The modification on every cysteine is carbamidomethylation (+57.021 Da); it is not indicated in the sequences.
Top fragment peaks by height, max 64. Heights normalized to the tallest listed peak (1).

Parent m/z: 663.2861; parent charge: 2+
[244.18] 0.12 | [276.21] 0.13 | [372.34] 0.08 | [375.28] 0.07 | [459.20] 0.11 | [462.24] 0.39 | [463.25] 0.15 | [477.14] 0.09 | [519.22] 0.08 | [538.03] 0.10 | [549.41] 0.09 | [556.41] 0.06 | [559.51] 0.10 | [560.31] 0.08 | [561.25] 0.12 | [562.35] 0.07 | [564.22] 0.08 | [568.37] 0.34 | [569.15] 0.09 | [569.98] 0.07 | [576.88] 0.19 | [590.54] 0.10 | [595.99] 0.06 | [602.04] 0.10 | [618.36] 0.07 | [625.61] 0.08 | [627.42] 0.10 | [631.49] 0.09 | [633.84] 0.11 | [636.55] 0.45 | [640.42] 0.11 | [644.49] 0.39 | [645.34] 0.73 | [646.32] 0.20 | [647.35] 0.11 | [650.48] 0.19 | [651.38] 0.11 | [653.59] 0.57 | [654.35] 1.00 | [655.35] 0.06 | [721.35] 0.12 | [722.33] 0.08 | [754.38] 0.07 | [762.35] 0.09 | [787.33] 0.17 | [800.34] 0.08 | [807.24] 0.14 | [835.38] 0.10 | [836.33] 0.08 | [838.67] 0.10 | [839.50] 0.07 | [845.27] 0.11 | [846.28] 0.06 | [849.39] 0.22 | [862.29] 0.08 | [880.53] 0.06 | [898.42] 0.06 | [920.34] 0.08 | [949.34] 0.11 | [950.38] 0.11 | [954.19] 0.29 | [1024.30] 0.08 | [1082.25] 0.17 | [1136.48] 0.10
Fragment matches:
y2: 244.18
y3: 372.34
b4-H2O: 459.20
b4: 477.14
y4: 519.22
b5: 564.22
y6: 647.35
precursor-H2O^2: 654.35
y7: 762.35
b8: 807.24
y8: 849.39
y9: 920.34
b9: 954.19
b10: 1082.25
y11: 1136.48
Best candidate: [+42.0106]-M[+15.9949]DTASDGAFQPK
Match confidence: 99%
Modifications: acetylation on the N-terminus and oxidation on M1; Formula: C55H84N14O22S; Precursor error: -2.2 ppm; Share of listed intensity explained: 28%; Backbone bonds with an ion: 8 of 11; Order not shown by the fragments: D2-T3, G7-A8, P11-K12

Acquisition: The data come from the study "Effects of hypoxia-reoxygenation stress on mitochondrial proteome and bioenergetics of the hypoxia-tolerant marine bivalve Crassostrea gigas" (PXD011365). Taxon: Magallana gigas. Sample details: material: gill mitochondria; extract: phosphoprotein-enriched mitochondrial proteins. The proteins were cleaved with trypsin. Peptide fragmentation: CID. Fragments were measured at unit resolution, so match them within 0.5 m/z.